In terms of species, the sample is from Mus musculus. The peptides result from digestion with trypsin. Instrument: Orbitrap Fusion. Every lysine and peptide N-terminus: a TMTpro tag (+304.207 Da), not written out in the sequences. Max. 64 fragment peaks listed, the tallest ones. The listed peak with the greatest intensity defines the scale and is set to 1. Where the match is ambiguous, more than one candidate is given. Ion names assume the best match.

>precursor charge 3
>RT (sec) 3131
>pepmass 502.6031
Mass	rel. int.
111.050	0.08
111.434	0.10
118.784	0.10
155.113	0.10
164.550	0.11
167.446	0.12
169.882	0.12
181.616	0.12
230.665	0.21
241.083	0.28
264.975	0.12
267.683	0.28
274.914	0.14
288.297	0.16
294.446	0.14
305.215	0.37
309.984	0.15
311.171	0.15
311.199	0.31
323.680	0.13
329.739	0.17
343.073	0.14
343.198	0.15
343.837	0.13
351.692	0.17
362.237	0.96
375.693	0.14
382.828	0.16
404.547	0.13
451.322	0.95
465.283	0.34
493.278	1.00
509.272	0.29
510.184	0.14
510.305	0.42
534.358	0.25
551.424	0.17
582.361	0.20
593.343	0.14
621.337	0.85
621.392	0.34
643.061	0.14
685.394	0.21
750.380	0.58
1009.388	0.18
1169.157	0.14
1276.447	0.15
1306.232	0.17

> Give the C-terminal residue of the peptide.
K = lysine.

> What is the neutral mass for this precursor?
1504.787 Da, found by subtracting 1.00728 from the m/z and multiplying the difference by 3.

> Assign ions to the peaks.
451.322 y1 +K | 685.394 y3 +SM[Oxidation] | 343.198 y3++ | 362.237 b1 +G | 493.278 b2 +M | 621.337 b3 +Q | 750.380 b4 +E | 534.358 y2-CH4SO | 621.392 y3-CH4SO | 311.199 y3-CH4SO++ | 465.283 a2 | 593.343 a3 | 305.215 intact tag

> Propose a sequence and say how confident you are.
GMQEASM[Oxidation]K
Certainty: firm, 99%

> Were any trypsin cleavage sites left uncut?
Missed cleavages: none.